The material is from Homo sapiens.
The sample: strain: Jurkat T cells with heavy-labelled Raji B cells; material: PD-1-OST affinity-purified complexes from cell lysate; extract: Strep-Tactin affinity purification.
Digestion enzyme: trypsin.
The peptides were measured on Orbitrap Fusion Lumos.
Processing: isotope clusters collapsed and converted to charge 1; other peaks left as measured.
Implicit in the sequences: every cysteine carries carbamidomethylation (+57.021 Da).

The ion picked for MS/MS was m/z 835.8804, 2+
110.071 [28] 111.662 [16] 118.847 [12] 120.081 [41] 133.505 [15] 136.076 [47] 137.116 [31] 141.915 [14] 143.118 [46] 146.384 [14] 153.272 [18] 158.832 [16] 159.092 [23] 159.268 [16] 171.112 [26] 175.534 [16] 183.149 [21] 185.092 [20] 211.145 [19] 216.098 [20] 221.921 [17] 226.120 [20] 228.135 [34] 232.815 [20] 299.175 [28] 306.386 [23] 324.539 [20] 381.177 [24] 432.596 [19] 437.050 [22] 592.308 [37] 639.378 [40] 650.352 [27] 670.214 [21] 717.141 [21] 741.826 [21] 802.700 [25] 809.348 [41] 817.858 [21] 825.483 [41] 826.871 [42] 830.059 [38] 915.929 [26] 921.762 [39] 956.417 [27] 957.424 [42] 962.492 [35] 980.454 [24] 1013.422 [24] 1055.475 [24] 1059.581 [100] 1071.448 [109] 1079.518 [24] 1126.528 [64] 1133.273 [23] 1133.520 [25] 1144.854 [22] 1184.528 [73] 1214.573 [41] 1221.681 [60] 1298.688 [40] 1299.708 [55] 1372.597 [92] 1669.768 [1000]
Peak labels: 809.348 = y6 | 956.417 = y7 +F | 1071.448 = y8 +D | 1184.528 = y9 +L | 1372.597 = y11 +GM | 171.112 = b2 +AV | 299.175 = b3 +Q | 741.826 = y12-H2O^2 | 143.118 = a2 | 826.871 = parent-H2O^2 | 120.081 = immonium F | 136.076 = immonium Y
Hits:
1. AVQGMLDFDYVCSR[+10.0083] [80%]
2. none of these [20%]